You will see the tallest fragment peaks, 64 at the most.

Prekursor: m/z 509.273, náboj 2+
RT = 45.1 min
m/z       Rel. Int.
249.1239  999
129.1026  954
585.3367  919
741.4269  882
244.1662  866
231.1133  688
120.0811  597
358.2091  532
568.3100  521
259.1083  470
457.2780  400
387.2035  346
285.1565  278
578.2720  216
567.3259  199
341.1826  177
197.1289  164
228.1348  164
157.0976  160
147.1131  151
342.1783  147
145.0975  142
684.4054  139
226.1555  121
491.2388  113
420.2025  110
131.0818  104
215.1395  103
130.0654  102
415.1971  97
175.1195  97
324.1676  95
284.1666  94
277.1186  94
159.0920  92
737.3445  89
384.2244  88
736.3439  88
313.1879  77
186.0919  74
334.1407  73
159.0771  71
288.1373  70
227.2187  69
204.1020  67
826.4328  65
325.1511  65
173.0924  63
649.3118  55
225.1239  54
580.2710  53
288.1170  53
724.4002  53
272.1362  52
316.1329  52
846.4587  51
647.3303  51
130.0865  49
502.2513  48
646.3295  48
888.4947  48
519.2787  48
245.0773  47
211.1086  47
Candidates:
  EFGVQVNPK | confident, 99%
Monoisotopic mass: 1016.5291 Da
Explained intensity: 69%
Backbone bonds with an ion: 8 of 8
Neutral mass: 1016.531 Da
Order not shown by the fragments: none
Marked peaks:
147.1131  y1
244.1662  y2
358.2091  y3
457.2780  y4
585.3367  y5
684.4054  y6
741.4269  y7
888.4947  y8
277.1186  b2
334.1407  b3
129.1026  y1-H2O
130.0865  y1-NH3
226.1555  y2-H2O
341.1826  y3-NH3
568.3100  y5-NH3
724.4002  y7-NH3
259.1083  b2-H2O
316.1329  b3-H2O
415.1971  b4-H2O
249.1239  a2
157.0976  internal GV
228.1348  internal VQ
285.1565  internal GVQ
342.1783  internal QVN
384.2244  internal GVQV
120.0811  immonium F
Apparently also in the isolation window: ELEDATESASAMNR/3 at m/z 508.56, with y1 175.1195, y3 420.2025, y4 491.2388, y5 578.2720, y6 649.3118, y7 736.3439

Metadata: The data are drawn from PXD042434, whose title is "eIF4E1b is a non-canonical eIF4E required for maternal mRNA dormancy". In terms of species, the sample is from Danio rerio. Enzymatic digestion was performed using trypsin. MS/MS fragmentation: HCD.